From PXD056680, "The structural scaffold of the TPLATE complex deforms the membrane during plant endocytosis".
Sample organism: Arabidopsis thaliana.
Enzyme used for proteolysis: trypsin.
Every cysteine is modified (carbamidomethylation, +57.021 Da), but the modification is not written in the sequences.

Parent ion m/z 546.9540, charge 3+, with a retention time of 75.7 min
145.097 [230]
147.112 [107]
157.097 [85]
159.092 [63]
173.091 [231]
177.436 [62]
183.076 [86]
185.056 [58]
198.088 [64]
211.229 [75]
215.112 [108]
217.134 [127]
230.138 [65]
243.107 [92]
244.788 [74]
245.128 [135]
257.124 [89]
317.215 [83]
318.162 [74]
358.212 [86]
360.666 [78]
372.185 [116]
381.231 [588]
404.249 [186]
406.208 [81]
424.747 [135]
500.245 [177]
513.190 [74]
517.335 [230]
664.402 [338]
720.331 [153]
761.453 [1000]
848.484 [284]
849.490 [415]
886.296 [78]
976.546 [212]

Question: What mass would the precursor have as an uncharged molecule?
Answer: 1637.840 Da, found by subtracting 1.00728 from the m/z and multiplying the difference by 3.

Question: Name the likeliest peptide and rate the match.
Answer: TAAQQYGASPFLSGLK, probability 0.99

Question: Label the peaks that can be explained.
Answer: 145.10 (a2) | 147.11 (y1) | 173.09 (b2) | 217.13 (internal PF-CO) | 245.13 (internal PF) | 257.12 (internal QQ) | 317.22 (y3) | 358.21 (internal PFL) | 372.19 (b4) | 381.23 (y7++) | 404.25 (y4) | 424.75 (y8++) | 500.25 (b5) | 517.34 (y5) | 664.40 (y6) | 720.33 (b7) | 761.45 (y7) | 848.48 (y8) | 976.55 (y10)

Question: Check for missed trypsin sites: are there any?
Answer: Missed cleavages: none.

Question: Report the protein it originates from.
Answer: Protein TPLATE (TPLATE, F4J8D3), residues 953 to 968; number of other genes with the same peptide: 1.

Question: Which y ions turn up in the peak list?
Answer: y1, y3, y4, y5, y6, y7, y8 and y10.